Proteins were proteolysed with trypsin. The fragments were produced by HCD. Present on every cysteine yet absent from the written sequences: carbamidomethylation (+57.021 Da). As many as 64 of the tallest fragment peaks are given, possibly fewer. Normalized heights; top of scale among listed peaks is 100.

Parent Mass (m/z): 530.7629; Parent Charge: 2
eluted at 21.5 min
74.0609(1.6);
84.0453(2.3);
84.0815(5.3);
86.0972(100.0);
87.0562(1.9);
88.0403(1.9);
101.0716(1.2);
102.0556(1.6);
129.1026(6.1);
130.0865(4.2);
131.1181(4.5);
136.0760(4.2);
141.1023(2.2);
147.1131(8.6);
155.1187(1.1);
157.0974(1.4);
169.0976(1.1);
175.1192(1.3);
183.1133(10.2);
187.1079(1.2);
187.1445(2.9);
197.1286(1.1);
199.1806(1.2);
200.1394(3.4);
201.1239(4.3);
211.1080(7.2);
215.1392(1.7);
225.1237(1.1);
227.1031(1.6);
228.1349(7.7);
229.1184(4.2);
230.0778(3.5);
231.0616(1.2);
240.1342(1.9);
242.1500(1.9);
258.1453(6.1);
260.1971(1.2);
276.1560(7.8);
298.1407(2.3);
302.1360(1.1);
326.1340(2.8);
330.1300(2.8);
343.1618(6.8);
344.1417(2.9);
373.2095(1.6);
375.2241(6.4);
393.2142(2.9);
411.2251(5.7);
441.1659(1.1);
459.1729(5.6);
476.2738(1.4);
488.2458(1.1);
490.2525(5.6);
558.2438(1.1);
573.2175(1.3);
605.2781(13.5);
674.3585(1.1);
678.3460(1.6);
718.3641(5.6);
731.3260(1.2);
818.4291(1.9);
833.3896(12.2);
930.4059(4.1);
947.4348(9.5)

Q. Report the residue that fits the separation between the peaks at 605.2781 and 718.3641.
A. The gap comes to 113.0860. The residue that fits is leucine or isoleucine (L/I), residue mass 113.0841.

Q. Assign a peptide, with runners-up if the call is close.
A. LNDIDDVEK
Estimated probability: 99%
Alternative assignments: none

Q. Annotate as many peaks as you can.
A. 86.0972 = imm. L/I, 605.2781 = y5, 833.3896 = y7, 947.4348 = y8, 147.1131 = y1, 276.1560 = y2, 228.1349 = b2, 211.1080 = b2-17, 343.1618 = b3, 375.2241 = y3, 258.1453 = y2-18, 129.1026 = y1-18, 718.3641 = y6, 490.2525 = y4, 459.1729 = int DIDD, 84.0815 = imm. K-17, 201.1239 = int DI-28, 130.0865 = y1-17, 229.1184 = int DI, 930.4059 = y8-17, 230.0778 = int ND, 200.1394 = a2, 326.1340 = b3-17, 330.1300 = int DDV, 84.0453 = imm. E-18, 87.0562 = imm. N, 88.0403 = imm. D, 102.0556 = imm. E, 231.0616 = int DD

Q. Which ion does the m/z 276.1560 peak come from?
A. You are looking at y2 at m/z 276.1560, which corresponds to the last 2 residues (EK), charge 1+.

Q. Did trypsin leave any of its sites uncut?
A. The peptide contains none.

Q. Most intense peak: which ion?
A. At m/z 86.0972 the ion is imm. L/I, which denotes the immonium ion of leucine or isoleucine.